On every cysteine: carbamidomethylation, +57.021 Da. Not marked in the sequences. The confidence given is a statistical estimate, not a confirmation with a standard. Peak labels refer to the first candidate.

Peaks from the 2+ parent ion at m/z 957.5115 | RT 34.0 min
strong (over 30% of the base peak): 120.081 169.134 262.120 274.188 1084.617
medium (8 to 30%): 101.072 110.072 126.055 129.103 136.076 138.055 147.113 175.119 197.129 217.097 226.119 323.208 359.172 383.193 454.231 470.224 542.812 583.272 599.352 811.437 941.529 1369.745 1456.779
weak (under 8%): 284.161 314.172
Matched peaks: 175.12 [y1], 274.19 [y2], 599.35 [y5], 1084.62 [y9], 542.81 [y9++], 1369.75 [y12], 1456.78 [y13], 262.12 [b2], 359.17 [b3], 169.13 [internal PV-CO], 197.13 [internal PV], 284.16 [internal PVS], 323.21 [internal PPK], 383.19 [internal GEVP], 470.22 [internal PVSGE], 120.08 [imm F], 136.08 [imm Y]
Candidate: FNPVSGEVPPKYPLDVR (very high, 99%)
Calculated mass: 1913.0047 Da
Precursor error: +2.0 ppm
Share of listed intensity explained: 74%
Residues whose order the peaks leave open: F1-N2, G6-V8, P9-Y12, P13-D15

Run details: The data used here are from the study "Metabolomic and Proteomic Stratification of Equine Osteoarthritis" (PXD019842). The biological source of the sample is Equus caballus. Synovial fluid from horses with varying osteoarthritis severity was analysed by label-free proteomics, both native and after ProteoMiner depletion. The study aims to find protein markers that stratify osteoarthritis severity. Recorded for this sample: material: synovial fluid; extract: native (no depletion). Protease used: trypsin. MS instrument: Q Exactive.